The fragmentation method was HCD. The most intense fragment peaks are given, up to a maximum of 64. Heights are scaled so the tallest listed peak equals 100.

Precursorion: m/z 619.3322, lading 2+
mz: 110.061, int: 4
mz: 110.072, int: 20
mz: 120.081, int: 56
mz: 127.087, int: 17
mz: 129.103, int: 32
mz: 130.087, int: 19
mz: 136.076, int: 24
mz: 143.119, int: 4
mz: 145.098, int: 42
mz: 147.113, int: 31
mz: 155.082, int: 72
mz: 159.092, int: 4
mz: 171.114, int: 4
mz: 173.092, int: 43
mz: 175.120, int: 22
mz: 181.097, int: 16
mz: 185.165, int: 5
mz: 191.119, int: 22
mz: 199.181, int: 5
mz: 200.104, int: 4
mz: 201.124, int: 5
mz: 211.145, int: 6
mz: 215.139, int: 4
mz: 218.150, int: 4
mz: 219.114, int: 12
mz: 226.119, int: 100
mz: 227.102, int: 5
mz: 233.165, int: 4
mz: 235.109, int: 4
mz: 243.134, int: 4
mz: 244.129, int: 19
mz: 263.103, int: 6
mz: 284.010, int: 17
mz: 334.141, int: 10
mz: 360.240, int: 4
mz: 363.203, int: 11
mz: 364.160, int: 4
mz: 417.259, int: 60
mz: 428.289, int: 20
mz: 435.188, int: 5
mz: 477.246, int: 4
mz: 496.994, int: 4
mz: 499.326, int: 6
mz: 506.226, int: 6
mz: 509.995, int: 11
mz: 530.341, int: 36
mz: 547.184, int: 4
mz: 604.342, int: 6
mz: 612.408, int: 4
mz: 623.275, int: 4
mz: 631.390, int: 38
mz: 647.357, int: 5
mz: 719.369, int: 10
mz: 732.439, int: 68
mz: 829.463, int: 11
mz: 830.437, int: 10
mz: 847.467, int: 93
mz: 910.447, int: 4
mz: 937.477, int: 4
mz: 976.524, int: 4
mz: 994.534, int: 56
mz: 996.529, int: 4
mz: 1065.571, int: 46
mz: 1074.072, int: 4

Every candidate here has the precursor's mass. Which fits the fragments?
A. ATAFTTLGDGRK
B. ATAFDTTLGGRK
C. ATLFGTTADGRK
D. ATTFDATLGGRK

ATAFDTTLGGRK, candidate B.

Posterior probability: 99%
Peak annotations: 120.081 [Imm-F], 129.103 [y1-H2O+], 130.087 [y1-NH3+], 143.119 [internal-LG-CO], 145.098 [a2+], 147.113 [y1+], 155.082 [b2-H2O+], 171.114 [internal-LG], 173.092 [b2+], 191.119 [internal-AF-CO], 215.139 [internal-TL], 219.114 [internal-AF], 226.119 [b3-H2O+], 235.109 [internal-FD-CO], 244.129 [b3+], 263.103 [internal-FD], 334.141 [internal-AFD], 360.240 [y3+], 417.259 [y4+], 435.188 [internal-TAFD], 506.226 [b5+], 530.341 [y5+], 631.390 [y6+], 732.439 [y7+], 830.437 [y8-NH3+], 847.467 [y8+], 976.524 [y9-H2O+], 994.534 [y9+], 1065.571 [y10+]